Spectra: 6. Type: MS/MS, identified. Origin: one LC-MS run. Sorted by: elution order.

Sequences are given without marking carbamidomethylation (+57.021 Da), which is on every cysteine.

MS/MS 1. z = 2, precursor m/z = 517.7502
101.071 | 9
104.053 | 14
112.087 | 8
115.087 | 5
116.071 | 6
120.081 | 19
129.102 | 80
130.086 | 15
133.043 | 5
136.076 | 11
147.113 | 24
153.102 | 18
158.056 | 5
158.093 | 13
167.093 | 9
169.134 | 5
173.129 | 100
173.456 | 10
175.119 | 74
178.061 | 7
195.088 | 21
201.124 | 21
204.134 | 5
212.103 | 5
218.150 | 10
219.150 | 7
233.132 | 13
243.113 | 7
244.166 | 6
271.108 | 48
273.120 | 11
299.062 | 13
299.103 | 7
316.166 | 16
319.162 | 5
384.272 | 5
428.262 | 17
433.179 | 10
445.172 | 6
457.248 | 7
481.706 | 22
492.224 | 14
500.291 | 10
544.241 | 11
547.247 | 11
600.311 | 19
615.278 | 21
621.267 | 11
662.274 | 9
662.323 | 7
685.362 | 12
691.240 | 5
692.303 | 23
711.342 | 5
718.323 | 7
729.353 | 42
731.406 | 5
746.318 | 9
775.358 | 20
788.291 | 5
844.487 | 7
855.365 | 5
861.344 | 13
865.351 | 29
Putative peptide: MKLDENER
How sure: 0.90
Elemental formula: C41H71N13O16S
Calculated mass: 1033.4862 Da
Peak labels:
101.071 | 9 [unknown]
104.053 | 14 [M immonium]
112.087 | 8 [R-NH3 immonium]
115.087 | 5 [unknown]
116.071 | 6 [unknown]
120.081 | 19 [unknown]
129.102 | 80 [unknown]
130.086 | 15 [unknown]
133.043 | 5 [unknown]
136.076 | 11 [unknown]
147.113 | 24 [unknown]
153.102 | 18 [unknown]
158.056 | 5 [unknown]
158.093 | 13 [y1-NH3]
167.093 | 9 [unknown]
169.134 | 5 [unknown]
173.129 | 100 [unknown]
173.456 | 10 [unknown]
175.119 | 74 [y1]
178.061 | 7 [unknown]
195.088 | 21 [unknown]
201.124 | 21 [unknown]
204.134 | 5 [unknown]
212.103 | 5 [unknown]
218.150 | 10 [unknown]
219.150 | 7 [unknown]
233.132 | 13 [unknown]
243.113 | 7 [b2-NH3]
244.166 | 6 [unknown]
271.108 | 48 [unknown]
273.120 | 11 [unknown]
299.062 | 13 [unknown]
299.103 | 7 [unknown]
316.166 | 16 [unknown]
319.162 | 5 [unknown]
384.272 | 5 [unknown]
428.262 | 17 [unknown]
433.179 | 10 [unknown]
445.172 | 6 [unknown]
457.248 | 7 [unknown]
481.706 | 22 [unknown]
492.224 | 14 [unknown]
500.291 | 10 [unknown]
544.241 | 11 [unknown]
547.247 | 11 [y4]
600.311 | 19 [unknown]
615.278 | 21 [unknown]
621.267 | 11 [unknown]
662.274 | 9 [y5]
662.323 | 7 [unknown]
685.362 | 12 [unknown]
691.240 | 5 [unknown]
692.303 | 23 [unknown]
711.342 | 5 [unknown]
718.323 | 7 [unknown]
729.353 | 42 [unknown]
731.406 | 5 [unknown]
746.318 | 9 [unknown]
775.358 | 20 [y6]
788.291 | 5 [unknown]
844.487 | 7 [unknown]
855.365 | 5 [unknown]
861.344 | 13 [unknown]
865.351 | 29 [unknown]

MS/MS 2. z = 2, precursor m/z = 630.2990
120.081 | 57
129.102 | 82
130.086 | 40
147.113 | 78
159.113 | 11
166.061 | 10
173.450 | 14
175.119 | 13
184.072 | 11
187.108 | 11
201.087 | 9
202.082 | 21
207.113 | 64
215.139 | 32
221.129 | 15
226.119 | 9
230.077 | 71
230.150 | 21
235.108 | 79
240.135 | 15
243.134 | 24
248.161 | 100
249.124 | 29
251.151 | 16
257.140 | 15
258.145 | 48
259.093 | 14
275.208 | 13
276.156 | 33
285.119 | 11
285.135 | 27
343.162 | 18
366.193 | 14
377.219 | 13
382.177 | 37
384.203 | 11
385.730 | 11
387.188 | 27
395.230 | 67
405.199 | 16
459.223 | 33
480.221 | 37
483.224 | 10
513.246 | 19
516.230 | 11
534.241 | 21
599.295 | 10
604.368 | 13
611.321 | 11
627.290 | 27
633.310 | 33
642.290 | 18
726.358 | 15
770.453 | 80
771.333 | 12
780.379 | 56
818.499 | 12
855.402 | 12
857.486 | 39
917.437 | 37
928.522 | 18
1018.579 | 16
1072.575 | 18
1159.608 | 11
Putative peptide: NDIHFVEEEK
How sure: 0.99
Elemental formula: C55H82N14O20
Calculated mass: 1258.5830 Da
Peak labels:
120.081 | 57 [F immonium]
129.102 | 82 [y1-H2O]
130.086 | 40 [y1-NH3]
147.113 | 78 [y1]
159.113 | 11 [unknown]
166.061 | 10 [unknown]
173.450 | 14 [unknown]
175.119 | 13 [unknown]
184.072 | 11 [unknown]
187.108 | 11 [unknown]
201.087 | 9 [unknown]
202.082 | 21 [a2]
207.113 | 64 [unknown]
215.139 | 32 [unknown]
221.129 | 15 [unknown]
226.119 | 9 [unknown]
230.077 | 71 [b2]
230.150 | 21 [unknown]
235.108 | 79 [unknown]
240.135 | 15 [unknown]
243.134 | 24 [unknown]
248.161 | 100 [unknown]
249.124 | 29 [unknown]
251.151 | 16 [int(IH)]
257.140 | 15 [int(HF-CO)]
258.145 | 48 [y2-H2O]
259.093 | 14 [int(EE)]
275.208 | 13 [unknown]
276.156 | 33 [y2]
285.119 | 11 [unknown]
285.135 | 27 [int(HF)]
343.162 | 18 [b3]
366.193 | 14 [unknown]
377.219 | 13 [unknown]
382.177 | 37 [y6-NH3^2]
384.203 | 11 [int(HFV)]
385.730 | 11 [unknown]
387.188 | 27 [y3-H2O]
395.230 | 67 [unknown]
405.199 | 16 [y3]
459.223 | 33 [y7^2]
480.221 | 37 [b4]
483.224 | 10 [unknown]
513.246 | 19 [int(DIHF)]
516.230 | 11 [y4-H2O]
534.241 | 21 [y4]
599.295 | 10 [a5]
604.368 | 13 [unknown]
611.321 | 11 [unknown]
627.290 | 27 [b5]
633.310 | 33 [y5]
642.290 | 18 [unknown]
726.358 | 15 [b6]
770.453 | 80 [unknown]
771.333 | 12 [unknown]
780.379 | 56 [y6]
818.499 | 12 [unknown]
855.402 | 12 [b7]
857.486 | 39 [unknown]
917.437 | 37 [y7]
928.522 | 18 [unknown]
1018.579 | 16 [unknown]
1072.575 | 18 [unknown]
1159.608 | 11 [unknown]

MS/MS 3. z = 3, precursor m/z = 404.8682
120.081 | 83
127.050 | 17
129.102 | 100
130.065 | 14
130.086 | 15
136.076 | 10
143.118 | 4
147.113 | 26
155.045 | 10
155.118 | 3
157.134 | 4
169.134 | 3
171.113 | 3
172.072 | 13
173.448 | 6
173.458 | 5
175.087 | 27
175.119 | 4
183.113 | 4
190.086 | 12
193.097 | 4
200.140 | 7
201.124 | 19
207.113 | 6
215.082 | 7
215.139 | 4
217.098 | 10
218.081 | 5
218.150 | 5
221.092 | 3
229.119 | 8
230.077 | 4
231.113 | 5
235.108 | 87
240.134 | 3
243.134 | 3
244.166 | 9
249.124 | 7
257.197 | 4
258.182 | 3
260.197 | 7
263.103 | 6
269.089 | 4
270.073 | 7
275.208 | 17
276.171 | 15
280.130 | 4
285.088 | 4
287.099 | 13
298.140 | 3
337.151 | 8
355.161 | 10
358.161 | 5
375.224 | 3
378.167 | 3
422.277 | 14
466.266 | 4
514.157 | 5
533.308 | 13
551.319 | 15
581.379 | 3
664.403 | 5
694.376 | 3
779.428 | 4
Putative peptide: DFGNDIEFKK
How sure: 0.99
Elemental formula: C55H81N13O18
Calculated mass: 1211.5823 Da
Peak labels:
120.081 | 83 [F immonium]
127.050 | 17 [unknown]
129.102 | 100 [y1-H2O]
130.065 | 14 [unknown]
130.086 | 15 [y1-NH3]
136.076 | 10 [unknown]
143.118 | 4 [unknown]
147.113 | 26 [y1]
155.045 | 10 [unknown]
155.118 | 3 [unknown]
157.134 | 4 [unknown]
169.134 | 3 [unknown]
171.113 | 3 [unknown]
172.072 | 13 [unknown]
173.448 | 6 [unknown]
173.458 | 5 [unknown]
175.087 | 27 [unknown]
175.119 | 4 [unknown]
183.113 | 4 [unknown]
190.086 | 12 [unknown]
193.097 | 4 [unknown]
200.140 | 7 [unknown]
201.124 | 19 [unknown]
207.113 | 6 [unknown]
215.082 | 7 [unknown]
215.139 | 4 [unknown]
217.098 | 10 [unknown]
218.081 | 5 [unknown]
218.150 | 5 [unknown]
221.092 | 3 [unknown]
229.119 | 8 [unknown]
230.077 | 4 [unknown]
231.113 | 5 [unknown]
235.108 | 87 [a2]
240.134 | 3 [unknown]
243.134 | 3 [unknown]
244.166 | 9 [unknown]
249.124 | 7 [unknown]
257.197 | 4 [y2-H2O]
258.182 | 3 [y2-NH3]
260.197 | 7 [unknown]
263.103 | 6 [b2]
269.089 | 4 [unknown]
270.073 | 7 [unknown]
275.208 | 17 [y2]
276.171 | 15 [unknown]
280.130 | 4 [unknown]
285.088 | 4 [unknown]
287.099 | 13 [int(GND)]
298.140 | 3 [unknown]
337.151 | 8 [unknown]
355.161 | 10 [unknown]
358.161 | 5 [int(DIE)]
375.224 | 3 [unknown]
378.167 | 3 [unknown]
422.277 | 14 [y3]
466.266 | 4 [unknown]
514.157 | 5 [unknown]
533.308 | 13 [y4-H2O]
551.319 | 15 [y4]
581.379 | 3 [unknown]
664.403 | 5 [y5]
694.376 | 3 [unknown]
779.428 | 4 [y6]

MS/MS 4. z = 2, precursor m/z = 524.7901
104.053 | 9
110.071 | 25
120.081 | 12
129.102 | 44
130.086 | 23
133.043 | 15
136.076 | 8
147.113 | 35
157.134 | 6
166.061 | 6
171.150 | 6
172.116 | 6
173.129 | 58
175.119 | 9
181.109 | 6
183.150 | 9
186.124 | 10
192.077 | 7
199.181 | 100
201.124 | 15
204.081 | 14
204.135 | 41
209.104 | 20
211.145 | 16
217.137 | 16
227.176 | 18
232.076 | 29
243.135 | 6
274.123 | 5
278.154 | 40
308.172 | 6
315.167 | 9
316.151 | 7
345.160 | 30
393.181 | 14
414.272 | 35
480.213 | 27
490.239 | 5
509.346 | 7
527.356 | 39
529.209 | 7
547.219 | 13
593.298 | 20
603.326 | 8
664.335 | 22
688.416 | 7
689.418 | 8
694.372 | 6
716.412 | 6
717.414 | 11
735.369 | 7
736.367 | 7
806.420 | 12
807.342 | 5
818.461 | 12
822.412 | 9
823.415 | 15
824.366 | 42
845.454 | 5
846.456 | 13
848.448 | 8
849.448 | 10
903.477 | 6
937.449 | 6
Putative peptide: GFREILEGK
How sure: 0.90
Elemental formula: C47H77N13O14
Calculated mass: 1047.5713 Da
Peak labels:
104.053 | 9 [unknown]
110.071 | 25 [unknown]
120.081 | 12 [F immonium]
129.102 | 44 [y1-H2O]
130.086 | 23 [y1-NH3]
133.043 | 15 [unknown]
136.076 | 8 [unknown]
147.113 | 35 [y1]
157.134 | 6 [unknown]
166.061 | 6 [unknown]
171.150 | 6 [unknown]
172.116 | 6 [unknown]
173.129 | 58 [unknown]
175.119 | 9 [unknown]
181.109 | 6 [unknown]
183.150 | 9 [unknown]
186.124 | 10 [y2-H2O]
192.077 | 7 [unknown]
199.181 | 100 [unknown]
201.124 | 15 [unknown]
204.081 | 14 [unknown]
204.135 | 41 [y2]
209.104 | 20 [unknown]
211.145 | 16 [unknown]
217.137 | 16 [unknown]
227.176 | 18 [unknown]
232.076 | 29 [unknown]
243.135 | 6 [unknown]
274.123 | 5 [unknown]
278.154 | 40 [unknown]
308.172 | 6 [unknown]
315.167 | 9 [y3-H2O]
316.151 | 7 [y3-NH3]
345.160 | 30 [unknown]
393.181 | 14 [unknown]
414.272 | 35 [unknown]
480.213 | 27 [unknown]
490.239 | 5 [b4]
509.346 | 7 [unknown]
527.356 | 39 [unknown]
529.209 | 7 [unknown]
547.219 | 13 [unknown]
593.298 | 20 [unknown]
603.326 | 8 [b5]
664.335 | 22 [unknown]
688.416 | 7 [a6]
689.418 | 8 [unknown]
694.372 | 6 [unknown]
716.412 | 6 [b6]
717.414 | 11 [unknown]
735.369 | 7 [unknown]
736.367 | 7 [unknown]
806.420 | 12 [unknown]
807.342 | 5 [unknown]
818.461 | 12 [unknown]
822.412 | 9 [unknown]
823.415 | 15 [unknown]
824.366 | 42 [unknown]
845.454 | 5 [b7]
846.456 | 13 [unknown]
848.448 | 8 [unknown]
849.448 | 10 [unknown]
903.477 | 6 [unknown]
937.449 | 6 [unknown]
Probable co-eluting peptide: IICALSDMK (2+), giving 227.176 is b2, 278.154 is y2, 393.181 is y3, 480.213 is y4, 593.298 is y5, 664.335 is y6, 824.366 is y7, 937.449 is y8

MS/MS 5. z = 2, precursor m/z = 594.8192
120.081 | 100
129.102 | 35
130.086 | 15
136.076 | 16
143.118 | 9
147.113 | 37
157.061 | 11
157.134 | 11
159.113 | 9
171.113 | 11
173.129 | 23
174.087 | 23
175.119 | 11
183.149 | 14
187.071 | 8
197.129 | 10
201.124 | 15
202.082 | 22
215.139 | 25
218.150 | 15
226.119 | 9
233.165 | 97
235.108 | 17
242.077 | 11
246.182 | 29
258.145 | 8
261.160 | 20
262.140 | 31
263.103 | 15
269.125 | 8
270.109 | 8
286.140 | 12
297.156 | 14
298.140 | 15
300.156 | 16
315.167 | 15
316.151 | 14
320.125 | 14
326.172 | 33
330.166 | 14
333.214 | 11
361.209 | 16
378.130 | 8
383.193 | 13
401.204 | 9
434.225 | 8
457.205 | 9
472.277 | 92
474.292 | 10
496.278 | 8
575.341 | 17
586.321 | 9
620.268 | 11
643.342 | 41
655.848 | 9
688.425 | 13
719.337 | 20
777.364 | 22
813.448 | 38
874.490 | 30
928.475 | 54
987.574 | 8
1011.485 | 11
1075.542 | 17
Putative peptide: IFDGLGNPIDK
How sure: 0.99
Elemental formula: C54H85N13O17
Calculated mass: 1187.6186 Da
Peak labels:
120.081 | 100 [F immonium]
129.102 | 35 [y1-H2O]
130.086 | 15 [y1-NH3]
136.076 | 16 [unknown]
143.118 | 9 [int(GL-CO)]
147.113 | 37 [y1]
157.061 | 11 [unknown]
157.134 | 11 [unknown]
159.113 | 9 [unknown]
171.113 | 11 [int(GL)]
173.129 | 23 [unknown]
174.087 | 23 [unknown]
175.119 | 11 [unknown]
183.149 | 14 [unknown]
187.071 | 8 [unknown]
197.129 | 10 [unknown]
201.124 | 15 [unknown]
202.082 | 22 [unknown]
215.139 | 25 [unknown]
218.150 | 15 [unknown]
226.119 | 9 [unknown]
233.165 | 97 [a2]
235.108 | 17 [int(FD-CO)]
242.077 | 11 [unknown]
246.182 | 29 [unknown]
258.145 | 8 [unknown]
261.160 | 20 [b2]
262.140 | 31 [y2]
263.103 | 15 [int(FD)]
269.125 | 8 [int(GNP)]
270.109 | 8 [unknown]
286.140 | 12 [int(DGL)]
297.156 | 14 [unknown]
298.140 | 15 [unknown]
300.156 | 16 [unknown]
315.167 | 15 [unknown]
316.151 | 14 [unknown]
320.125 | 14 [int(FDG)]
326.172 | 33 [int(PID)]
330.166 | 14 [unknown]
333.214 | 11 [unknown]
361.209 | 16 [unknown]
378.130 | 8 [unknown]
383.193 | 13 [unknown]
401.204 | 9 [unknown]
434.225 | 8 [unknown]
457.205 | 9 [unknown]
472.277 | 92 [y4]
474.292 | 10 [unknown]
496.278 | 8 [unknown]
575.341 | 17 [unknown]
586.321 | 9 [y5]
620.268 | 11 [unknown]
643.342 | 41 [y6]
655.848 | 9 [unknown]
688.425 | 13 [unknown]
719.337 | 20 [unknown]
777.364 | 22 [unknown]
813.448 | 38 [y8]
874.490 | 30 [unknown]
928.475 | 54 [y9]
987.574 | 8 [unknown]
1011.485 | 11 [unknown]
1075.542 | 17 [y10]

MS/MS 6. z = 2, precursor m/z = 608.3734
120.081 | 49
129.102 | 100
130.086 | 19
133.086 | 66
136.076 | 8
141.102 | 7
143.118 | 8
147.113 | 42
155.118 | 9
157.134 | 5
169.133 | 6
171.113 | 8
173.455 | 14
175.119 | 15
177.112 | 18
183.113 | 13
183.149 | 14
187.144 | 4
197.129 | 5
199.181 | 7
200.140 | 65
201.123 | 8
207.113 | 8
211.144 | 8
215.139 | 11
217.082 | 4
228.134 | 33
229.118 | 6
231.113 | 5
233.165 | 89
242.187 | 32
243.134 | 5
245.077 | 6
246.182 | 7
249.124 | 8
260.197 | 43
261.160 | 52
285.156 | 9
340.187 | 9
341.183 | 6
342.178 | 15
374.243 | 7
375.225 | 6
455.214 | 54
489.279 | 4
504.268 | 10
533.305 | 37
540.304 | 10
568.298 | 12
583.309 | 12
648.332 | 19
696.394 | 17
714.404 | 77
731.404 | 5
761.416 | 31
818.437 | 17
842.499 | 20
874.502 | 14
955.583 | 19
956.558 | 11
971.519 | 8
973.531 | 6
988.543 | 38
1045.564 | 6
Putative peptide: FIIKPIEDIK
How sure: 0.99
Elemental formula: C59H98N12O15
Calculated mass: 1214.7275 Da
Peak labels:
120.081 | 49 [F immonium]
129.102 | 100 [y1-H2O]
130.086 | 19 [y1-NH3]
133.086 | 66 [unknown]
136.076 | 8 [unknown]
141.102 | 7 [unknown]
143.118 | 8 [unknown]
147.113 | 42 [y1]
155.118 | 9 [unknown]
157.134 | 5 [unknown]
169.133 | 6 [unknown]
171.113 | 8 [unknown]
173.455 | 14 [unknown]
175.119 | 15 [unknown]
177.112 | 18 [unknown]
183.113 | 13 [unknown]
183.149 | 14 [unknown]
187.144 | 4 [unknown]
197.129 | 5 [unknown]
199.181 | 7 [unknown]
200.140 | 65 [unknown]
201.123 | 8 [unknown]
207.113 | 8 [unknown]
211.144 | 8 [unknown]
215.139 | 11 [unknown]
217.082 | 4 [unknown]
228.134 | 33 [unknown]
229.118 | 6 [unknown]
231.113 | 5 [unknown]
233.165 | 89 [a2]
242.187 | 32 [y2-H2O]
243.134 | 5 [unknown]
245.077 | 6 [unknown]
246.182 | 7 [unknown]
249.124 | 8 [unknown]
260.197 | 43 [y2]
261.160 | 52 [b2]
285.156 | 9 [unknown]
340.187 | 9 [int(PIE)]
341.183 | 6 [unknown]
342.178 | 15 [unknown]
374.243 | 7 [b3]
375.225 | 6 [y3]
455.214 | 54 [int(PIED)]
489.279 | 4 [unknown]
504.268 | 10 [y4]
533.305 | 37 [unknown]
540.304 | 10 [unknown]
568.298 | 12 [int(PIEDI)]
583.309 | 12 [unknown]
648.332 | 19 [unknown]
696.394 | 17 [y6-H2O]
714.404 | 77 [y6]
731.404 | 5 [unknown]
761.416 | 31 [unknown]
818.437 | 17 [unknown]
842.499 | 20 [y7]
874.502 | 14 [unknown]
955.583 | 19 [y8]
956.558 | 11 [unknown]
971.519 | 8 [unknown]
973.531 | 6 [unknown]
988.543 | 38 [unknown]
1045.564 | 6 [unknown]

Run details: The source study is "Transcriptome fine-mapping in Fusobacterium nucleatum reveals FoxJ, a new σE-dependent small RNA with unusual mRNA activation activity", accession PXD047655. Sample source (organism): Fusobacterium nucleatum subsp. nucleatum ATCC 23726. Recorded for this sample: strain: ATCC 23726; material: cells; genome: NZ_CP028109.1. The digesting enzyme was trypsin. Spectra from Orbitrap Fusion, fragmentation method HCD.